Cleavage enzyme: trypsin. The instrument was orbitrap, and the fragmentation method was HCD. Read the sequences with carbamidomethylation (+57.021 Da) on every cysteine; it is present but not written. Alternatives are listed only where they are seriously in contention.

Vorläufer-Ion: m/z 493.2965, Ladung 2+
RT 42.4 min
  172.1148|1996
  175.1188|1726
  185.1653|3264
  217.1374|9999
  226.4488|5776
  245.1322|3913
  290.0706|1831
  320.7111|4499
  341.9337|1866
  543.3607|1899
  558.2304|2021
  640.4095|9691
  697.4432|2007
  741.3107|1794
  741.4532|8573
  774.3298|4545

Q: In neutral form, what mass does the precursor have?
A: From (m/z − 1.00728) × 2 we get 984.578 Da.

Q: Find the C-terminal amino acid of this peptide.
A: R = arginine.

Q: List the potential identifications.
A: {"MITPAALLR": "98%"}

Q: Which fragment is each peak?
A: a2 = 217.1374, y6 = 640.4095, y7 = 741.4532, y6^2+ = 320.7111, b2 = 245.1322, y5 = 543.3607, y1 = 175.1188

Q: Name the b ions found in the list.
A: b2.

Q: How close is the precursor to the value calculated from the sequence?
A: That is an error of -0.6 ppm, since the calculated m/z is 493.2968.